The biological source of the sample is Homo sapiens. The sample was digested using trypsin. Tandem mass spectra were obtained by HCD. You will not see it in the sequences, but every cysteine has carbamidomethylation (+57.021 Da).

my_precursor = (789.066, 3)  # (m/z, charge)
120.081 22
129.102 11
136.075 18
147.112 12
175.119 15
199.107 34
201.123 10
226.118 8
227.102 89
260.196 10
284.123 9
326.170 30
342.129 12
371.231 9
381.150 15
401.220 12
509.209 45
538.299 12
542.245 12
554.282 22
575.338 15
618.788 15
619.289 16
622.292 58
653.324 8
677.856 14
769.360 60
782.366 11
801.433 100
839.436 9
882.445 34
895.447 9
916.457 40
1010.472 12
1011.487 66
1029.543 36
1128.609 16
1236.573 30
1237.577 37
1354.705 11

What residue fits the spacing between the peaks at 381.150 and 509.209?
The gap amounts to 128.059; the matching residue is glutamine (Q) at residue mass 128.059.

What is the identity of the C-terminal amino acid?
Lysine, symbol K.

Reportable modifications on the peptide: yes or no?
Yes, record carbamylation on the N-terminus.

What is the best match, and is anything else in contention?
[Carbamyl]-EAHQLFLEPEVLDPESVELK
Confidence: very strong

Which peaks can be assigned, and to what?
801.433 [y7], 227.102 [internal EP], 1011.487 [b8], 769.360 [b6], 622.292 [b5], 509.209 [b4], 916.457 [y8], 1237.577 [b10], 1029.543 [y9], 882.445 [b7], 199.107 [internal EP-CO], 326.170 [internal PEV], 554.282 [internal PEVLD], 120.081 [imm F], 1128.609 [y10], 619.289 [b10²⁺], 381.150 [b3], 575.338 [y5], 677.856 [y12²⁺], 147.112 [y1], 342.129 [internal DPE], 542.245 [internal PESVE], 401.220 [y7²⁺], 129.102 [y1-H2O], 1354.705 [y12], 260.196 [y2], 371.231 [y3-H2O]
Likely co-fragmented peptide: PQTGLSFLGPEPEDLEDLYSR, 3+, precursor 788.38. Ions: 175.119 [y1], 226.118 [b2], 538.299 [y4], 653.324 [y5], 782.366 [y6], 895.447 [y7], 1010.472 [y8], 1236.573 [y10]